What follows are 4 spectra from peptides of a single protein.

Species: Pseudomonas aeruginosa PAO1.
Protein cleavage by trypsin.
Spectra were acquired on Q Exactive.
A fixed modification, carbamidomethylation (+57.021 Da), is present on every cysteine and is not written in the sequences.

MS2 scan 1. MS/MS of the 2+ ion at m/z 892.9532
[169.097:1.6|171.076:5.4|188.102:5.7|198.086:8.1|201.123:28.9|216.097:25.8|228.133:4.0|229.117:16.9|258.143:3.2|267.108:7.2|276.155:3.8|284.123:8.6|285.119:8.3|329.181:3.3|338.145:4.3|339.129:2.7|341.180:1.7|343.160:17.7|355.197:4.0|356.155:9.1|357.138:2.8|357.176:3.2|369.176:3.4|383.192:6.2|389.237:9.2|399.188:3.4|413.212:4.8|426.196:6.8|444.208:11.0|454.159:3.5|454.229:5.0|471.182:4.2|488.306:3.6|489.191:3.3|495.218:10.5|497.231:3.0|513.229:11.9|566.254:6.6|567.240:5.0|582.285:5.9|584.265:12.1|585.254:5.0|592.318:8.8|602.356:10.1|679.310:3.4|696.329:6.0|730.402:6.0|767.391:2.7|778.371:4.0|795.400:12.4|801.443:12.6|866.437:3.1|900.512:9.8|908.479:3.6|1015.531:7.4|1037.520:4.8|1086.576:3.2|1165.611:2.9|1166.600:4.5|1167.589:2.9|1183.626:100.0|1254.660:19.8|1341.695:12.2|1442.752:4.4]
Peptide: DINTSAPADVAQNVLEK 0.99
Annotated peaks:
[169.097:1.6 "int. AP"|171.076:5.4 "?"|188.102:5.7 "int. NT-CO"|198.086:8.1 "int. NT-H2O"|201.123:28.9 "a2"|216.097:25.8 "int. NT"|228.133:4.0 "int. IN"|229.117:16.9 "b2"|258.143:3.2 "y2-H2O"|267.108:7.2 "?"|276.155:3.8 "y2"|284.123:8.6 "int. PAD"|285.119:8.3 "?"|329.181:3.3 "int. INT"|338.145:4.3 "?"|339.129:2.7 "?"|341.180:1.7 "?"|343.160:17.7 "b3"|355.197:4.0 "?"|356.155:9.1 "?"|357.138:2.8 "?"|357.176:3.2 "int. TSAP"|369.176:3.4 "?"|383.192:6.2 "int. PADV"|389.237:9.2 "y3"|399.188:3.4 "?"|413.212:4.8 "int. VAQN"|426.196:6.8 "b4-H2O"|444.208:11.0 "b4"|454.159:3.5 "?"|454.229:5.0 "int. PADVA"|471.182:4.2 "?"|488.306:3.6 "y4"|489.191:3.3 "?"|495.218:10.5 "?"|497.231:3.0 "?"|513.229:11.9 "b5-H2O"|566.254:6.6 "?"|567.240:5.0 "?"|582.285:5.9 "int. PADVAQ"|584.265:12.1 "b6-H2O"|585.254:5.0 "b6-NH3"|592.318:8.8 "y11²⁺"|602.356:10.1 "?"|679.310:3.4 "?"|696.329:6.0 "?"|730.402:6.0 "y6"|767.391:2.7 "?"|778.371:4.0 "?"|795.400:12.4 "?"|801.443:12.6 "y7"|866.437:3.1 "?"|900.512:9.8 "y8"|908.479:3.6 "?"|1015.531:7.4 "y9"|1037.520:4.8 "?"|1086.576:3.2 "y10"|1165.611:2.9 "y11-H2O"|1166.600:4.5 "y11-NH3"|1167.589:2.9 "?"|1183.626:100.0 "y11"|1254.660:19.8 "y12"|1341.695:12.2 "y13"|1442.752:4.4 "y14"]

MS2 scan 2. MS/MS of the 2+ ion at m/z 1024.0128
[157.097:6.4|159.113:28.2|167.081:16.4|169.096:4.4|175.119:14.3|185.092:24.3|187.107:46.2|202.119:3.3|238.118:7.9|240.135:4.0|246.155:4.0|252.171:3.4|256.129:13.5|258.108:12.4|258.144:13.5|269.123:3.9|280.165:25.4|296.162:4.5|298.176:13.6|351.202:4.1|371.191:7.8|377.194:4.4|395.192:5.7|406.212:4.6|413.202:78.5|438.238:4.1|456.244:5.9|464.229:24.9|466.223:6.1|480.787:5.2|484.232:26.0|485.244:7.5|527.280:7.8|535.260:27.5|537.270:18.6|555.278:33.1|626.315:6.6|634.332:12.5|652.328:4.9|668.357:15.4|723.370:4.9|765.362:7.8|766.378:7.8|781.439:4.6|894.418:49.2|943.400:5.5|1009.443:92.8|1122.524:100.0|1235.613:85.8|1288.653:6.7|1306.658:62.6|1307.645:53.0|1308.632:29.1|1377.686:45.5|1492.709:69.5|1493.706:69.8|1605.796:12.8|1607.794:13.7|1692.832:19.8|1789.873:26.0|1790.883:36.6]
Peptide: SVAPSLDAALLDEMVASMAR 0.99
Annotated peaks:
[157.097:6.4 "int. PS-CO"|159.113:28.2 "a2"|167.081:16.4 "int. PS-H2O"|169.096:4.4 "b2-H2O"|175.119:14.3 "y1"|185.092:24.3 "int. PS"|187.107:46.2 "b2"|202.119:3.3 "?"|238.118:7.9 "int. APS-H2O"|240.135:4.0 "b3-H2O"|246.155:4.0 "y2"|252.171:3.4 "?"|256.129:13.5 "int. APS"|258.108:12.4 "int. DAA"|258.144:13.5 "b3"|269.123:3.9 "?"|280.165:25.4 "int. PSL-H2O"|296.162:4.5 "?"|298.176:13.6 "int. PSL"|351.202:4.1 "?"|371.191:7.8 "int. LDAA"|377.194:4.4 "y3"|395.192:5.7 "?"|406.212:4.6 "?"|413.202:78.5 "int. PSLD"|438.238:4.1 "?"|456.244:5.9 "?"|464.229:24.9 "y4"|466.223:6.1 "?"|480.787:5.2 "?"|484.232:26.0 "?"|485.244:7.5 "?"|527.280:7.8 "?"|535.260:27.5 "y5"|537.270:18.6 "?"|555.278:33.1 "int. PSLDAA"|626.315:6.6 "?"|634.332:12.5 "y6"|652.328:4.9 "b7-H2O"|668.357:15.4 "?"|723.370:4.9 "b8-H2O"|765.362:7.8 "?"|766.378:7.8 "?"|781.439:4.6 "?"|894.418:49.2 "y8"|943.400:5.5 "?"|1009.443:92.8 "y9"|1122.524:100.0 "y10"|1235.613:85.8 "y11"|1288.653:6.7 "?"|1306.658:62.6 "y12"|1307.645:53.0 "?"|1308.632:29.1 "?"|1377.686:45.5 "y13"|1492.709:69.5 "y14"|1493.706:69.8 "y14 isotope"|1605.796:12.8 "y15"|1607.794:13.7 "?"|1692.832:19.8 "y16"|1789.873:26.0 "y17"|1790.883:36.6 "y17 isotope"]

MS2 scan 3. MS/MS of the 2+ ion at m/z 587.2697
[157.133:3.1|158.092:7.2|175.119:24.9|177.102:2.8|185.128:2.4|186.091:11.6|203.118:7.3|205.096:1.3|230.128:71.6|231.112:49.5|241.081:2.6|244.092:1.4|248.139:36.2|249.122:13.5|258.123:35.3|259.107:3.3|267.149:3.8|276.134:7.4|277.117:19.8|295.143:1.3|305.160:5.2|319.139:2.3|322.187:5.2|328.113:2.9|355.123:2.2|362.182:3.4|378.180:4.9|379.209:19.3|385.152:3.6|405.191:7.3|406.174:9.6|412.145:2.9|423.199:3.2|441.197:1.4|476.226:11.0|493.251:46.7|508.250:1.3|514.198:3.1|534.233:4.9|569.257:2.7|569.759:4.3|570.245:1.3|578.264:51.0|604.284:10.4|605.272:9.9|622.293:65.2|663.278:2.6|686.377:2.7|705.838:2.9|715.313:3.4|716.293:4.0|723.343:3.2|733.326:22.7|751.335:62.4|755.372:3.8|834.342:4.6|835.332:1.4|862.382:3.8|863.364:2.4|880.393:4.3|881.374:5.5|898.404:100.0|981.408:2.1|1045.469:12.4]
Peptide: QFFEENGFR 0.99
Annotated peaks:
[157.133:3.1 "?"|158.092:7.2 "y1-NH3"|175.119:24.9 "y1"|177.102:2.8 "int. GF-CO"|185.128:2.4 "?"|186.091:11.6 "?"|203.118:7.3 "?"|205.096:1.3 "int. GF"|230.128:71.6 "?"|231.112:49.5 "?"|241.081:2.6 "?"|244.092:1.4 "int. EN"|248.139:36.2 "a2"|249.122:13.5 "int. FE-CO"|258.123:35.3 "b2-H2O"|259.107:3.3 "b2-NH3"|267.149:3.8 "int. FF-CO"|276.134:7.4 "b2"|277.117:19.8 "int. FE"|295.143:1.3 "int. FF"|305.160:5.2 "y2-NH3"|319.139:2.3 "int. NGF"|322.187:5.2 "y2"|328.113:2.9 "?"|355.123:2.2 "?"|362.182:3.4 "y3-NH3"|378.180:4.9 "?"|379.209:19.3 "y3"|385.152:3.6 "?"|405.191:7.3 "b3-H2O"|406.174:9.6 "b3-NH3"|412.145:2.9 "?"|423.199:3.2 "b3"|441.197:1.4 "y7-NH3²⁺"|476.226:11.0 "y4-NH3"|493.251:46.7 "y4"|508.250:1.3 "?"|514.198:3.1 "?"|534.233:4.9 "b4-H2O"|569.257:2.7 "?"|569.759:4.3 "?"|570.245:1.3 "?"|578.264:51.0 "parent-H2O²⁺"|604.284:10.4 "y5-H2O"|605.272:9.9 "y5-NH3"|622.293:65.2 "y5"|663.278:2.6 "b5-H2O"|686.377:2.7 "?"|705.838:2.9 "?"|715.313:3.4 "?"|716.293:4.0 "?"|723.343:3.2 "?"|733.326:22.7 "y6-H2O"|751.335:62.4 "y6"|755.372:3.8 "?"|834.342:4.6 "b7-H2O"|835.332:1.4 "b7-NH3"|862.382:3.8 "?"|863.364:2.4 "?"|880.393:4.3 "y7-H2O"|881.374:5.5 "y7-NH3"|898.404:100.0 "y7"|981.408:2.1 "b8-H2O"|1045.469:12.4 "y8"]

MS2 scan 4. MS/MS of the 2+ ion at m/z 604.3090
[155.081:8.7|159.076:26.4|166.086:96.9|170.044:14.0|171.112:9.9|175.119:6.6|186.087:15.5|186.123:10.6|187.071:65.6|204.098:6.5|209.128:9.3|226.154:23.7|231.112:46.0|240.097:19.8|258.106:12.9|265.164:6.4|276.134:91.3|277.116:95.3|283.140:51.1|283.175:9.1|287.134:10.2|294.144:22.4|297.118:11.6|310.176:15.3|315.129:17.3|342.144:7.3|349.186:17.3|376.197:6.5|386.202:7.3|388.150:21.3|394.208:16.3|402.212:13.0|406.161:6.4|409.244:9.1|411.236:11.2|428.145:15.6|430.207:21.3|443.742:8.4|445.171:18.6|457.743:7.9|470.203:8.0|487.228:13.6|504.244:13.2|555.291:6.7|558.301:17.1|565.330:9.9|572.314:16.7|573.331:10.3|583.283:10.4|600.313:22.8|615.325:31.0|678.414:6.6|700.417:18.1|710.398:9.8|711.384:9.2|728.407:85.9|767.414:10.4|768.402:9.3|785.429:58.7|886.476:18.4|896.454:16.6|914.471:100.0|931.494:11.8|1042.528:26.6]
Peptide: KPGQFGLGEQF 0.99
Annotated peaks:
[155.081:8.7 "int. PG"|159.076:26.4 "int. GE-CO"|166.086:96.9 "y1"|170.044:14.0 "?"|171.112:9.9 "int. GL"|175.119:6.6 "?"|186.087:15.5 "int. GQ"|186.123:10.6 "?"|187.071:65.6 "int. GE"|204.098:6.5 "?"|209.128:9.3 "b2-NH3"|226.154:23.7 "b2"|231.112:46.0 "?"|240.097:19.8 "int. EQ-H2O"|258.106:12.9 "int. EQ"|265.164:6.4 "b3-H2O"|276.134:91.3 "y2-H2O"|277.116:95.3 "y2-NH3"|283.140:51.1 "int. PGQ"|283.175:9.1 "b3"|287.134:10.2 "?"|294.144:22.4 "y2"|297.118:11.6 "int. GEQ-H2O"|310.176:15.3 "?"|315.129:17.3 "int. GEQ"|342.144:7.3 "?"|349.186:17.3 "?"|376.197:6.5 "?"|386.202:7.3 "?"|388.150:21.3 "?"|394.208:16.3 "b4-NH3"|402.212:13.0 "?"|406.161:6.4 "y3-NH3"|409.244:9.1 "?"|411.236:11.2 "b4"|428.145:15.6 "?"|430.207:21.3 "int. PGQF"|443.742:8.4 "?"|445.171:18.6 "?"|457.743:7.9 "b9²⁺"|470.203:8.0 "?"|487.228:13.6 "int. PGQFG"|504.244:13.2 "?"|555.291:6.7 "?"|558.301:17.1 "b5"|565.330:9.9 "?"|572.314:16.7 "?"|573.331:10.3 "?"|583.283:10.4 "?"|600.313:22.8 "int. PGQFGL"|615.325:31.0 "b6"|678.414:6.6 "?"|700.417:18.1 "a7"|710.398:9.8 "b7-H2O"|711.384:9.2 "b7-NH3"|728.407:85.9 "b7"|767.414:10.4 "b8-H2O"|768.402:9.3 "b8-NH3"|785.429:58.7 "b8"|886.476:18.4 "a9"|896.454:16.6 "b9-H2O"|914.471:100.0 "b9"|931.494:11.8 "?"|1042.528:26.6 "b10"]
Likely co-fragmented peptide: ATNVVDNYQQLGVVYK, 3+, precursor 604.31. Ions: b3 = 287.13; y2 = 310.18; b4 = 386.20; y3 = 409.24; y5 = 565.33; y6 = 678.41

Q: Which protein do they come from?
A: Outer membrane protein assembly factor BamC (PA1011, Q9I4W2).

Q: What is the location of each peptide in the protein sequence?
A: QFFEENGFR (120-128), SVAPSLDAALLDEMVASMAR (208-227), DINTSAPADVAQNVLEK (354-370), KPGQFGLGEQF (386-396).

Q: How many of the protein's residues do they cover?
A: 57 of 396 amino acid residues (14%).